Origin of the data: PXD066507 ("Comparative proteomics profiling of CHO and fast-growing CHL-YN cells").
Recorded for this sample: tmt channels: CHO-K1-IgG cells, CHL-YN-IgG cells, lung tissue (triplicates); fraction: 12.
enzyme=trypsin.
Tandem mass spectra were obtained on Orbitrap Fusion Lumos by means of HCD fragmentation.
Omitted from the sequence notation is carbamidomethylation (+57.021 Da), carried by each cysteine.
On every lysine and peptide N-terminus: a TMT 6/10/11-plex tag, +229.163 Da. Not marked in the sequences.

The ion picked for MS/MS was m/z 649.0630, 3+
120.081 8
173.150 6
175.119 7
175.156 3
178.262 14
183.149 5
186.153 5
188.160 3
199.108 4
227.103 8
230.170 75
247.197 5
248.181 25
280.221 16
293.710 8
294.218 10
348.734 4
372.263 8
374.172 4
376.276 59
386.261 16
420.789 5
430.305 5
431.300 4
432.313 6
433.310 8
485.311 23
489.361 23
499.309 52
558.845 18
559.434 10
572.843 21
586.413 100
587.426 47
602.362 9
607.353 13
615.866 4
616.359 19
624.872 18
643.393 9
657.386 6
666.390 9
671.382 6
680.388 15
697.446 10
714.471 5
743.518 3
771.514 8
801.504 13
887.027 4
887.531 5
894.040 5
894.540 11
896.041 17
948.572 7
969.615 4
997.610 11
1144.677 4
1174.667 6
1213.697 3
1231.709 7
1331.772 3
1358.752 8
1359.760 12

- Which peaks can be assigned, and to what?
  376.276 y1, 489.361 y2, 586.413 y3, 293.710 y3++, 714.471 y4, 801.504 y5, 948.572 y6, 1174.667 y8, 1358.752 y10, 587.426 b1, 294.218 b1++, 771.514 b3, 386.261 b3++, 997.610 b5, 499.309 b5++, 1144.677 b6, 572.843 b6++, 1231.709 b7, 616.359 b7++, 1359.760 b8, 680.388 b8++, 697.446 y4-NH3, 1213.697 b7-H2O, 607.353 b7-H2O++, 671.382 b8-H2O++, 559.434 a1, 743.518 a3, 969.615 a5, 1331.772 a8, 643.393 parent-NH3+++, 199.108 internal PE-CO, 227.103 internal PE, 374.172 internal PEF, 120.081 immonium F, 230.170 whole tag

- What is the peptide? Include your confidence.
  KPSPEFSQPLK
Match probability: 0.99

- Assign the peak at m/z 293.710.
  For m/z 293.710, the assignment is y3++: the last 3 residues (PLK), charge 2+.